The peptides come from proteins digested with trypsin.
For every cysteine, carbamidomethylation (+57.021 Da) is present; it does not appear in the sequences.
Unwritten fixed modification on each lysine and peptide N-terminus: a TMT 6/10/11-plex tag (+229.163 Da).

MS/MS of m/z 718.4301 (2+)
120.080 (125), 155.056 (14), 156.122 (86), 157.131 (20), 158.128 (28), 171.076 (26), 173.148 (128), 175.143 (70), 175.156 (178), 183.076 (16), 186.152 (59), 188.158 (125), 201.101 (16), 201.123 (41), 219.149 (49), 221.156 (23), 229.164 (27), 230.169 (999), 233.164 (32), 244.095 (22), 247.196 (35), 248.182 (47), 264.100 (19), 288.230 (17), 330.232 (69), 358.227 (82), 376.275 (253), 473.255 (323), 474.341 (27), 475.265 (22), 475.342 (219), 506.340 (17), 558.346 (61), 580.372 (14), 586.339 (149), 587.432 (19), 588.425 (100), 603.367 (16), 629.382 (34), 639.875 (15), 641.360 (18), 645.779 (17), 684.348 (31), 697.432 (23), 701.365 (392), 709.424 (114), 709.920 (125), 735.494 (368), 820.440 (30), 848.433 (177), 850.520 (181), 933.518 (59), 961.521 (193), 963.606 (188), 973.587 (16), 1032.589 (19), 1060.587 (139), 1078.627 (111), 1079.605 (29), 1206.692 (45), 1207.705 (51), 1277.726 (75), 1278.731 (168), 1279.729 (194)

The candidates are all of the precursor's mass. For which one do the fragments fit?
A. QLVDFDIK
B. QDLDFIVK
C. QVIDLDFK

The answer is B.

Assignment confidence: high
Assignments: 376.275 (y_1) | 475.342 (y_2) | 588.425 (y_3) | 735.494 (y_4) | 850.520 (y_5) | 963.606 (y_6) | 1078.627 (y_7) | 358.227 (b_1) | 473.255 (b_2) | 586.339 (b_3) | 701.365 (b_4) | 848.433 (b_5) | 961.521 (b_6) | 1060.587 (b_7) | 330.232 (a_1) | 558.346 (a_3) | 820.440 (a_5) | 933.518 (a_6) | 1032.589 (a_7) | 709.424 (precursor-H2O^2) | 709.920 (precursor-NH3^2) | 120.080 (immonium F) | 230.169 (tag ion)